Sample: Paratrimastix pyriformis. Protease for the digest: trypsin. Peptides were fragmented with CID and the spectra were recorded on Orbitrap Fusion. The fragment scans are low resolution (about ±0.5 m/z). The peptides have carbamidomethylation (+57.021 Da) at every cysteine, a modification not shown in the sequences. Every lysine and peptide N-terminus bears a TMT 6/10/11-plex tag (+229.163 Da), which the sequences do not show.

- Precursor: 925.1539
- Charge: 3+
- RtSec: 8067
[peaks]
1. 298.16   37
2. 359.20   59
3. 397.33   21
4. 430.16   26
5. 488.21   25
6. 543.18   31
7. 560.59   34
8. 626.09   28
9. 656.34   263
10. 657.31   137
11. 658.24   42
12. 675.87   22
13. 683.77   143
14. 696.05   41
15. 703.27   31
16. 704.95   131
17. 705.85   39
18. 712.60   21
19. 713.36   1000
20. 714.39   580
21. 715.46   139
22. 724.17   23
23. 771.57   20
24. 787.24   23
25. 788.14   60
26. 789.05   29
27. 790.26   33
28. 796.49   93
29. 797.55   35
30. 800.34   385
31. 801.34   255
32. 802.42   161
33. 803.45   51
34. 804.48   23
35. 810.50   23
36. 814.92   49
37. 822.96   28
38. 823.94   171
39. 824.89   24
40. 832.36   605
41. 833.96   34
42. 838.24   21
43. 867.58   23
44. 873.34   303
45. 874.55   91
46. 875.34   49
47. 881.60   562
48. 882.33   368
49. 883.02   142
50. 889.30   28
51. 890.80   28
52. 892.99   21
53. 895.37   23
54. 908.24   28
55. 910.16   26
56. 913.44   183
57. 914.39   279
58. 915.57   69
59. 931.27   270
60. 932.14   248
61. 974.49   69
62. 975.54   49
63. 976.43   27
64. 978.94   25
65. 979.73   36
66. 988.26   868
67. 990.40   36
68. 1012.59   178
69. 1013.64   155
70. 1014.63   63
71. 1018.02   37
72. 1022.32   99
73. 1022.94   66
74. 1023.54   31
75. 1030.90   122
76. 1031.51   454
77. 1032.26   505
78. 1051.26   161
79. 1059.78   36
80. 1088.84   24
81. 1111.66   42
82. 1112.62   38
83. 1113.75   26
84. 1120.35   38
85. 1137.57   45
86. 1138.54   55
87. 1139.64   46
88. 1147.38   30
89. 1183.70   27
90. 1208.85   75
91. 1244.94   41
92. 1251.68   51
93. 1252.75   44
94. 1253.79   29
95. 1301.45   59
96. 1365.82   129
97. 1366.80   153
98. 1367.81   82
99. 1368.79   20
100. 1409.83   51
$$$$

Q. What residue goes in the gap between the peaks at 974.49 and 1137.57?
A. The spacing of 163.08 matches tyrosine (Y), whose residue mass is 163.06.

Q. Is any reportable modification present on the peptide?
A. Nope.

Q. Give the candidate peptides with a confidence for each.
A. EALCVATYNNPEAVVLSGPAEALR
Match confidence: 99%

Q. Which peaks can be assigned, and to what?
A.
  488.21 y4
  656.34 y6
  713.36 y7
  800.34 y8
  913.44 y9
  1012.59 y10
  1111.66 y11
  704.95 y14^2+
  430.16 b2
  703.27 b4
  873.34 b6
  974.49 b7
  1137.57 b8
  1251.68 b9
  796.49 b12^2+
  832.36 b13^2+
  881.60 b14^2+
  931.27 b15^2+
  1031.51 b17^2+
  657.31 y6 iso1
  714.39 y7 iso1
  801.34 y8 iso1
  975.54 b7 iso1
  1252.75 b9 iso1

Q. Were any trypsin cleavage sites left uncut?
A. None present.

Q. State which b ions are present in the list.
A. b2, b4, b6, b7, b8, b9, b12, b13, b14, b15 and b17.

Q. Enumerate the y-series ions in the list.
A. y4, y6, y7, y8, y9, y10, y11 and y14.

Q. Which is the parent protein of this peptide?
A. 6-deoxyerythronolide-B synthase EryA1 (PAPYR_2110, A0ABQ8UUU9), residues 3145 to 3168.